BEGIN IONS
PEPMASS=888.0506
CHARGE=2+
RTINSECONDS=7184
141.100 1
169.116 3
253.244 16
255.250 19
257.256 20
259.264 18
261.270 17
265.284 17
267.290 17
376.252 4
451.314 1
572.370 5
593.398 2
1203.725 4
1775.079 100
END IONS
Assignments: 376.25 b1, 451.31 y1, 572.37 b3, 593.40 y3, 1203.73 y9, 1775.08 p
Top hit: (tmtpro)-APVPASELLAAK(tmtpro)
Estimated confidence: highly likely, 90%
Lower-ranked matches: nothing close
Molecular formula: C69[13C]14H141N15[15N]4O22
Calculated mass: 1774.0850 Da
Precursor mass error: +0.9 ppm
Matched intensity: 47%
Measured neutral mass: 1774.087 Da
Order not shown by the fragments: P2-V3, P4-L9

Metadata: Sample species: Cricetulus griseus. Experimental condition: run type: fraction series; strain: CHO-K1 GS; material: cells; extract: tryptic peptides, high pH reversed-phase fraction; fraction: fraction 3. The protease used was trypsin. MS used: timsTOF Pro.